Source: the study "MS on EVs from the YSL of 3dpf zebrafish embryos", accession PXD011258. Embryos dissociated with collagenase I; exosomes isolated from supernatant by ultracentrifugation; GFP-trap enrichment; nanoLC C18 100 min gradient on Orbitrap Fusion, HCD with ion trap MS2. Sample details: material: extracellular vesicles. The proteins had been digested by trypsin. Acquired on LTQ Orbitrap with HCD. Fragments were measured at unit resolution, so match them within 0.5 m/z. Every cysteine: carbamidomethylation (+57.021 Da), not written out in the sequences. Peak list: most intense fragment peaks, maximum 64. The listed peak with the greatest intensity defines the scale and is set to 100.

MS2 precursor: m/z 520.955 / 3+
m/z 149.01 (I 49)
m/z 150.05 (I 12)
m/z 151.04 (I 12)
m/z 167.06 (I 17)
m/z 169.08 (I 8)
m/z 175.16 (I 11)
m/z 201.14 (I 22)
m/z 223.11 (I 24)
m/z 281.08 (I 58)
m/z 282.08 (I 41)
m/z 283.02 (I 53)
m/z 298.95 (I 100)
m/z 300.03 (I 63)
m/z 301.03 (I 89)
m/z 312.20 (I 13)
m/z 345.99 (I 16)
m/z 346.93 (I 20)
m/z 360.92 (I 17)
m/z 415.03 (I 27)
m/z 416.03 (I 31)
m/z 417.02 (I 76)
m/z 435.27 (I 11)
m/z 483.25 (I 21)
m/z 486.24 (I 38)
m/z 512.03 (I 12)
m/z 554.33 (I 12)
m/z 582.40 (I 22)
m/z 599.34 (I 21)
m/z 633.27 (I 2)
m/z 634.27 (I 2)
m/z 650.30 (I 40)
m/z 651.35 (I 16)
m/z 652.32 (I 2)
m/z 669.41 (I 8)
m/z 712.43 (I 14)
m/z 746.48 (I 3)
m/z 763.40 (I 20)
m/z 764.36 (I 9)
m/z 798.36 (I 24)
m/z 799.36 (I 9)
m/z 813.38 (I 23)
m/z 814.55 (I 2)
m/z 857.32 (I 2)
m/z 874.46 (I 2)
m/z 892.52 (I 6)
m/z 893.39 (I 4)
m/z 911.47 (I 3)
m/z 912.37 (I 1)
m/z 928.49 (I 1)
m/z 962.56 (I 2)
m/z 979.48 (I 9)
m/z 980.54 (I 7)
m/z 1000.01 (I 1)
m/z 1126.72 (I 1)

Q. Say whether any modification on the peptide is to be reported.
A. No modification to report.

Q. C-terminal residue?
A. R, that is, arginine.

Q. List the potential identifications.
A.
#1 RATPGVSELSQLFR 0.99

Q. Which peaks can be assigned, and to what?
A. 175.16: y1, 435.27: y3, 650.30: y5, 763.40: y6, 892.52: y7, 979.48: y8, 483.25: b5, 582.40: b6, 669.41: b7, 798.36: b8, 911.47: b9, 746.48: y6-NH3, 874.46: y7-H2O, 312.20: b3-NH3, 301.03: a3, 554.33: a6, 764.36: y6 13C, 799.36: b8 13C, 893.39: y7 13C, 912.37: b9 13C

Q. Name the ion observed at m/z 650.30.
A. The peak at m/z 650.30 is the ion y5, which here means the last 5 residues (SQLFR), charge 1+.